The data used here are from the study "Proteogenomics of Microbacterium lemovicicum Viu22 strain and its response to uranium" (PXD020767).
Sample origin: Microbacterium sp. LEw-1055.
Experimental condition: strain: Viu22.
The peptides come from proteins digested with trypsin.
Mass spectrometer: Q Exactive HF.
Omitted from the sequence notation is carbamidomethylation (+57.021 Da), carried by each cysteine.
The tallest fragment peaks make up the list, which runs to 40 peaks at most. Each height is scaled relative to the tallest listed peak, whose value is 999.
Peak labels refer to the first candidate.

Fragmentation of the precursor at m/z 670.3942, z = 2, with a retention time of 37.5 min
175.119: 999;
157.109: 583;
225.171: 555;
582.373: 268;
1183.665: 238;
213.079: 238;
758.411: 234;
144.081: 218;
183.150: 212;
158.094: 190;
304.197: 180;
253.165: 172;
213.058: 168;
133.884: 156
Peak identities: 157.109 -> y1-H2O | 158.094 -> y1-NH3 | 175.119 -> y1 | 253.165 -> b2-NH3 | 582.373 -> b6 | 758.411 -> y7 | 1183.665 -> y12
Possible sequences:
* RLVAAAPSLASQR [0.70]
* RLVAAAPSIASQR [0.20]
Measured neutral mass: 1338.774 Da